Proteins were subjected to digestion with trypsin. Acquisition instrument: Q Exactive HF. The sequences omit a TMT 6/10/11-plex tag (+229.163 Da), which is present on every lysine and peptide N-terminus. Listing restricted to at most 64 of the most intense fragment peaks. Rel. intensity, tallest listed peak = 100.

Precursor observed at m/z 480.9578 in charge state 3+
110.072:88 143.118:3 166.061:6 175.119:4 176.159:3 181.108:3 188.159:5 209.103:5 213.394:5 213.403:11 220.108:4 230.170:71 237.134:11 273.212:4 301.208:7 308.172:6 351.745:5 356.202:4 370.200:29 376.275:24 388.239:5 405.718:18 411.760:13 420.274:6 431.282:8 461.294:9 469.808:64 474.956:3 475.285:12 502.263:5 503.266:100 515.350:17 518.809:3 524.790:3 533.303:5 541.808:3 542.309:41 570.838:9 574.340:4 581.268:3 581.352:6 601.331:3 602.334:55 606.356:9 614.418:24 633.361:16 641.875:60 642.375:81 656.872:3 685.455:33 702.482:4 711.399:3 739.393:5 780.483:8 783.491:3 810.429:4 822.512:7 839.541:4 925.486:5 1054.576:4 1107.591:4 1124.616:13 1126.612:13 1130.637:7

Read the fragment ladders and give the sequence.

The 3+ precursor at m/z 480.9578 corresponds to a neutral mass of 1439.852 Da.

y series, read from the C-terminus, beginning at water plus a proton (19.018):
y1 376.275: +357.257 = K(+229.16)
y 702.482: +326.207 = a gap that this step does not resolve
y 839.541: +137.059 = H
MH+ exceeds the last y ion by 601.32, corresponding to maybe W + W, after taking off the terminal +229.16

Take a proton (1.007) as the start and read the b series from the N-terminus:
b1 301.208: +300.201 = A with the terminal +229.16
b2 388.239: +87.031 = S
b3 503.266: +115.027 = D
b4 602.334: +99.068 = V
b5 739.393: +137.059 = H
b6 810.429: +71.036 = A
Last b ion to MH+ minus water: 612.42 = a gap that this step does not resolve

Between the cleavages of b 810.429 and y 376.275, by the precursor mass: 255.16 = a gap that fits R + V (order open)

Together the steps give ASDVHA[gap 255.16]K, with each open stretch written as its mass.

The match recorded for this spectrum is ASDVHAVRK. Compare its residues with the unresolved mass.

255.16 Da is VR, whose residues add up to 255.170.
Total: 1439.861 Da calculated, 1439.852 Da from the precursor.

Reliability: 99%
Labelled peaks: 110.072 (immonium H), 181.108 (int HA-CO), 209.103 (int HA), 230.170 (intact tag), 237.134 (int VH), 273.212 (a1), 301.208 (b1), 308.172 (int VHA), 351.745 (y4(2+)), 370.200 (b5(2+)), 376.275 (y1), 388.239 (b2), 405.718 (b6(2+)), 411.760 (y5-NH3(2+)), 420.274 (y5(2+)), 461.294 (y6-NH3(2+)), 469.808 (y6(2+)), 474.956 (precursor-H2O(3+)), 475.285 (precursor-NH3(3+)), 503.266 (b3), 515.350 (y2-NH3), 518.809 (y7-NH3(2+)), 524.790 (b8-NH3(2+)), 533.303 (b8(2+)), 570.838 (y8(2+)), 574.340 (a4), 602.334 (b4), 614.418 (y3-NH3), 685.455 (y4-NH3), 702.482 (y4), 711.399 (a5), 739.393 (b5), 810.429 (b6), 822.512 (y5-NH3), 839.541 (y5)